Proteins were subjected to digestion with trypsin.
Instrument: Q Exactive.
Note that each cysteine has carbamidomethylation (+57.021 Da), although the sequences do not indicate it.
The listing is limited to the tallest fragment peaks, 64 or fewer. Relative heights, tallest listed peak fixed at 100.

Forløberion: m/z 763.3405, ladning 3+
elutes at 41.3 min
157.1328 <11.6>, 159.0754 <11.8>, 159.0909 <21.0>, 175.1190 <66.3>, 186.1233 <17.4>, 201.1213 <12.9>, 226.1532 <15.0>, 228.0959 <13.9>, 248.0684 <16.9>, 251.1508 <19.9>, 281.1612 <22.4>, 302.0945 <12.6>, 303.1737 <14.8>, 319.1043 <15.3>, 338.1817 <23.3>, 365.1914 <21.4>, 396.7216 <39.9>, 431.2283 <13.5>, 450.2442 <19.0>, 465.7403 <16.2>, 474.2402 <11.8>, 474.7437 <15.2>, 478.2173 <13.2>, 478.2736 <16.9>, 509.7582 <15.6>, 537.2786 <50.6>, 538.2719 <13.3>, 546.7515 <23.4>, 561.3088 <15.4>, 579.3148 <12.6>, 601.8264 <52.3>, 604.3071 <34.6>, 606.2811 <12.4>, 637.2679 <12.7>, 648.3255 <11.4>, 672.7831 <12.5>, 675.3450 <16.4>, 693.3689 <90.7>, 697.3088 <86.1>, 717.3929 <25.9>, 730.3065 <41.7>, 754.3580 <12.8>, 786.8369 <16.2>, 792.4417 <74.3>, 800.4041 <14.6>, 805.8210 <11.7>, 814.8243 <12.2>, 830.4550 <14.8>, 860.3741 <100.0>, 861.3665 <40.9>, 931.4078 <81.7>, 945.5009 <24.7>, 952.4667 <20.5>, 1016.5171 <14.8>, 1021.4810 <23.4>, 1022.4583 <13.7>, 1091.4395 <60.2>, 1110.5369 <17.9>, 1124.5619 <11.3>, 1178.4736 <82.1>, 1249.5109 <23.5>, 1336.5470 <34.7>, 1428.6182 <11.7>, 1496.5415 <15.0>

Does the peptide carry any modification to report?
No, none to report.

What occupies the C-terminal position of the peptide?
Residue: arginine (R).

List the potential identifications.
HLNLTNVCSASCAYCSFQR
Certainty: 99%
Other contenders: -

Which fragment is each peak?
- 175.12: y1
- 303.17: y2
- 450.24: y3
- 537.28: y4
- 697.31: y5
- 860.37: y6
- 931.41: y7
- 1091.44: y8
- 1178.47: y9
- 1249.51: y10
- 1336.55: y11
- 251.15: b2
- 365.19: b3
- 478.27: b4
- 693.37: b6
- 792.44: b7
- 396.72: b7++
- 952.47: b8
- 1110.54: b10
- 561.31: b5-H2O
- 281.16: b5-H2O++
- 338.18: b6-H2O++
- 1021.48: b9-H2O
- 159.08: internal SA
- 248.07: internal CS
- 319.10: internal CSA

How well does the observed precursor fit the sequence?
With a calculated m/z of 763.3384, the error comes to +2.8 ppm.

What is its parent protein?
Aminodeoxyfutalosine synthase (mqnE, Q0RRZ0), residues 67 to 85.